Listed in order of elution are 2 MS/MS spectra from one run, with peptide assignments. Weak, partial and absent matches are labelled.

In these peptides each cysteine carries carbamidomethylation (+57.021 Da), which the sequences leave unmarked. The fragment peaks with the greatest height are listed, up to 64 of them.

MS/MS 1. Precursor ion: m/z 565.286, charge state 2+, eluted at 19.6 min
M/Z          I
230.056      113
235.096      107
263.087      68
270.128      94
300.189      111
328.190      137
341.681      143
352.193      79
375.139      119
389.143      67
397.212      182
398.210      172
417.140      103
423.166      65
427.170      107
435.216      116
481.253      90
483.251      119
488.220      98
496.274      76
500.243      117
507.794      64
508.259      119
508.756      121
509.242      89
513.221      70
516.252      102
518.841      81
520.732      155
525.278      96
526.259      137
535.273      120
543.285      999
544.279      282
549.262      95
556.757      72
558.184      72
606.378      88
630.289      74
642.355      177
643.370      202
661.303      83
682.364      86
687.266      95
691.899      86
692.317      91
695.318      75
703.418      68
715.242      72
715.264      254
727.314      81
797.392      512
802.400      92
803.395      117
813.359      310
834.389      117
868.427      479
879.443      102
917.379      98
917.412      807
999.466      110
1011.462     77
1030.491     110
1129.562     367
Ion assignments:
543.285	y5
642.355	y6
802.400	y7
917.412	y8
1030.491	y9
328.190	b3
488.220	b4
525.278	y5-H2O
526.259	y5-NH3
300.189	a3
1129.562	parent
What it could be:
1. VLDCVPAEAR: 90%
Chemical formula: C47H80N14O16S
Explained intensity: 32%
Neutral mass: 1128.557 Da

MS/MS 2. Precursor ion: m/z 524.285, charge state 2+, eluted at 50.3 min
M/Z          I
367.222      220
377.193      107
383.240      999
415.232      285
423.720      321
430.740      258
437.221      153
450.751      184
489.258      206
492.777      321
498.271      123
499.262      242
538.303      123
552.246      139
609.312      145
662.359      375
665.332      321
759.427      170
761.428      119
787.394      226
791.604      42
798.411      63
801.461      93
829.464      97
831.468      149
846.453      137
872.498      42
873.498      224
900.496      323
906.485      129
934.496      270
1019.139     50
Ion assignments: none
What it could be: no reliable match
Neutral mass: 1046.555 Da

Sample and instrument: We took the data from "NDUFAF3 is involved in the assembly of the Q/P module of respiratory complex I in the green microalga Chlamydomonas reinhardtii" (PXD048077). The sample was sourced from Chlamydomonas reinhardtii. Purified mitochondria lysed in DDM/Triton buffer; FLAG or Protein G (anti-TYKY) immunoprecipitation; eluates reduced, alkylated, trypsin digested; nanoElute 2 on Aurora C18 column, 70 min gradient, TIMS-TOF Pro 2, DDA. Peptides were generated by digestion with trypsin. MS used: Q Exactive.